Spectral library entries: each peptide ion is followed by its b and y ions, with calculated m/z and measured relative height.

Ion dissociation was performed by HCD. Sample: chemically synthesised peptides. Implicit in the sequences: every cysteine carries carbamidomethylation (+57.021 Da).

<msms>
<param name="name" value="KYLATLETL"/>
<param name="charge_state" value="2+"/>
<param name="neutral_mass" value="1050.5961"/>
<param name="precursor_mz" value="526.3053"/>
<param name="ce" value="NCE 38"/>
<peak_mz>132.102 233.150 292.166 405.250 476.287 577.334 647.361 690.419 819.461 920.509</peak_mz>
<y>91 100 8 21 21 34 4 33 24 5</y>
<assignment>"y1+" "y2+" "b2+" "b3+" "b4+" "b5+" "y6+" "b6+" "b7+" "b8+"</assignment>
</msms>

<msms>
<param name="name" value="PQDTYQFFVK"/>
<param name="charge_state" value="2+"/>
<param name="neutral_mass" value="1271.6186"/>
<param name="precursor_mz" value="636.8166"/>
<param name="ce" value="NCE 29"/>
<peak_mz>147.113 226.119 246.181 341.146 393.250 442.193 540.318 588.290 605.257 668.377 733.315 831.440 880.384 932.488 1027.452 1047.515 1126.520 1175.573</peak_mz>
<y>49 57 31 30 19 12 20 3 7 12 22 18 26 25 10 100 3 36</y>
<assignment>"y1+" "b2+" "y2+" "b3+" "y3+" "b4+" "y4+" "y9++" "b5+" "y5+" "b6+" "y6+" "b7+" "y7+" "b8+" "y8+" "b9+" "y9+"</assignment>
</msms>

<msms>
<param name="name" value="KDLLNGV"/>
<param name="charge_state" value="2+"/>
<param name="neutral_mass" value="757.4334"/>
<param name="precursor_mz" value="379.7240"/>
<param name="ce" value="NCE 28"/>
<peak_mz>118.086 175.108 235.652 244.129 289.151 292.674 321.184 357.213 402.235 470.297 584.340 641.362</peak_mz>
<y>63 96 1 45 13 8 10 89 1 100 12 40</y>
<assignment>"y1+" "y2+" "b4++" "b2+" "y3+" "b5++" "b6++" "b3+" "y4+" "b4+" "b5+" "b6+"</assignment>
</msms>

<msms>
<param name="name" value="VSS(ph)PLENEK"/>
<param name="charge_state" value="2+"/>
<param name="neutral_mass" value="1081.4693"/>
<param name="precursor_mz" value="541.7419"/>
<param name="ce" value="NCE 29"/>
<peak_mz>147.113 187.108 276.155 354.106 365.193 390.198 492.208 519.241 564.243 632.325 729.378 896.376 983.408</peak_mz>
<y>9 21 3 12 46 21 6 32 3 27 100 22 38</y>
<assignment>"y1+" "b2+" "y2+" "b3+" "y6++" "y3+" "y8++" "y4+" "b5+" "y5+" "y6+" "y7+" "y8+"</assignment>
</msms>

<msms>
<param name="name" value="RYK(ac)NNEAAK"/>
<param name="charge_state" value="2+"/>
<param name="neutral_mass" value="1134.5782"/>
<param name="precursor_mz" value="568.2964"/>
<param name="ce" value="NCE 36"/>
<peak_mz>147.113 218.150 289.187 359.685 424.206 490.277 718.363 847.406 918.443 989.480</peak_mz>
<y>72 49 28 16 41 11 46 100 62 48</y>
<assignment>"y1+" "y2+" "y3+" "b5++" "b6++" "b3+" "b5+" "b6+" "b7+" "b8+"</assignment>
</msms>

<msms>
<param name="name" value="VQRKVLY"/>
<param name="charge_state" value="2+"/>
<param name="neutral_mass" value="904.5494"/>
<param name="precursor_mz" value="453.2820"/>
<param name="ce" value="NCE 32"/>
<peak_mz>182.081 228.134 256.669 295.165 306.203 362.745 384.235 403.748 512.330 522.329 611.399 678.430 724.483 806.488</peak_mz>
<y>59 12 7 45 50 69 12 14 77 3 100 26 45 38</y>
<assignment>"y1+" "b2+" "b4++" "y2+" "b5++" "b6++" "b3+" "y6++" "b4+" "y4+" "b5+" "y5+" "b6+" "y6+"</assignment>
</msms>